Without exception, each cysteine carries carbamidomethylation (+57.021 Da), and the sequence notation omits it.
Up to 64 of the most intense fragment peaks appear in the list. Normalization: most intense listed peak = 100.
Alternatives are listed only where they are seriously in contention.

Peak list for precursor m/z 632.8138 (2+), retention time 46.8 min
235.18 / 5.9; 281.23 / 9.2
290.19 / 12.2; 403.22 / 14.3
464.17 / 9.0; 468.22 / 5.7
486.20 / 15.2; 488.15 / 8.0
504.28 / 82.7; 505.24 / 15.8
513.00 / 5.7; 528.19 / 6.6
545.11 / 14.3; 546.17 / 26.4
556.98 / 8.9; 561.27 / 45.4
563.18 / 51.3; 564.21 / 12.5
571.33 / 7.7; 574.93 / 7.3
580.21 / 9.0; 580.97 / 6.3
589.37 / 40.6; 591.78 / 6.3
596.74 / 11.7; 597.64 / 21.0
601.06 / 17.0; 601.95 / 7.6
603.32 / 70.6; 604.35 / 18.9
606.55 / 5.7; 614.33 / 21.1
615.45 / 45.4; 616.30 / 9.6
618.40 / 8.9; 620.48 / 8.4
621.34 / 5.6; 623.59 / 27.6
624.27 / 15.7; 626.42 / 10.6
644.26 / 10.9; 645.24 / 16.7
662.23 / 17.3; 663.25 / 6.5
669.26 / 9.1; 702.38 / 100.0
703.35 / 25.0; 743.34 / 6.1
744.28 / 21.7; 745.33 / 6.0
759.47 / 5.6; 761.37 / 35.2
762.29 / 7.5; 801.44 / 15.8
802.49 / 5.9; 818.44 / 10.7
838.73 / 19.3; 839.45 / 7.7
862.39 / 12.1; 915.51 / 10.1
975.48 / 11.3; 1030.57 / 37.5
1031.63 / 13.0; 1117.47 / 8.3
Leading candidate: SM[Oxidation]DNVVVTLDR (prob. 99%)
Elemental formula: C51H89N15O20S
Calculated monoisotopic mass: 1263.6129 Da
Error: +0.1 ppm
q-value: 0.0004
Species: Escherichia coli
Residues whose order the peaks leave open: D10-R11
Peak labels:
702.38 y6
504.28 y4
603.32 y5
563.18 b5
589.37 y10^2
1030.57 y9
761.37 b7
546.17 b5-NH3
703.35 y6 M+1
744.28 b7-NH3
604.35 y5 M+1
662.23 b6
645.24 b6-NH3
505.24 y4 M+1
801.44 y7
486.20 y4-H2O
545.11 b5-H2O
403.22 y3
1031.63 y9 M+1
564.21 b5 M+1
290.19 y2
862.39 b8
975.48 b9
644.26 b6-H2O
915.51 y8
464.17 b4
762.29 b7 M+1
663.25 b6 M+1
743.34 b7-H2O
745.33 b7-NH3 M+1
235.18 b2
802.49 y7 M+1

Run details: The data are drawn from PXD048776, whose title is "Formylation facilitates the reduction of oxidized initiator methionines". The sample originates from Escherichia coli. Digest: trypsin. The peptide ions were fragmented by CID. Fragment m/z values are accurate only to about 0.5.